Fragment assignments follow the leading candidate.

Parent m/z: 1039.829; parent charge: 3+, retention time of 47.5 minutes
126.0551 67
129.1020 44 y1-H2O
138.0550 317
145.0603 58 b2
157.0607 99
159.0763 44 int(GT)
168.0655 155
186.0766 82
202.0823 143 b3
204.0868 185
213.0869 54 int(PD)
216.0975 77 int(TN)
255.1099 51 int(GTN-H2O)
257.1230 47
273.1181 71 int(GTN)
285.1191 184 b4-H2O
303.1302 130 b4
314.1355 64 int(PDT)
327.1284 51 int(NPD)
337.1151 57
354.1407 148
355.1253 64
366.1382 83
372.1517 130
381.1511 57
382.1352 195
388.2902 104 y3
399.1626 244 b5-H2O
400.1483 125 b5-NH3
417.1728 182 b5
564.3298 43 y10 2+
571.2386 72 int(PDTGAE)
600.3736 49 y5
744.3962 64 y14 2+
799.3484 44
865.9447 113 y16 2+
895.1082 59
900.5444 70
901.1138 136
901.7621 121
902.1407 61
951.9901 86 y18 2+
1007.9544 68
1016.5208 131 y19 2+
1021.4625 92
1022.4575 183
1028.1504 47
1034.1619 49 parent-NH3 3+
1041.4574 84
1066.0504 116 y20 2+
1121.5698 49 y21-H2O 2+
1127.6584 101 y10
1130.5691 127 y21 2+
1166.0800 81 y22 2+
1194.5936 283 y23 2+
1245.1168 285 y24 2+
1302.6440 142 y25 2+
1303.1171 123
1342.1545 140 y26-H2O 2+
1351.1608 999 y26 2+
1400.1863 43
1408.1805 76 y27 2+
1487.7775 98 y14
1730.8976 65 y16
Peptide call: SGGTNPDTGAEVETAGWGSTDNLGSRPDKLK
Posterior probability: 99%
Close rivals: none in contention
Modifications: none
Elemental formula: C129H205N39O51
Calculated monoisotopic mass: 3116.4647 Da
Backbone bonds with an ion: 17 of 30
Protein: trypsin (cfd, A0A8C4IE20)
Location: 138-168
Species: Dicentrarchus labrax
Measured neutral mass: 3116.465 Da
Residues whose order the peaks leave open: S1-G2, T14-A15, G16-W17, G18-D21, N22-R26, P27-D28, K29-K31

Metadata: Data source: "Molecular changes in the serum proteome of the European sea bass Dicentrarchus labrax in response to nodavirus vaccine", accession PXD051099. Source species: Dicentrarchus labrax. Serum proteins run briefly into SDS-PAGE, excised as a single band, trypsin digested; peptides separated by reverse-phase nanoLC (Vanquish Neo) and analysed label-free on an Orbitrap Exploris 480. The sample: material: blood serum. The digesting enzyme was trypsin. The instrument used was Orbitrap Exploris 480.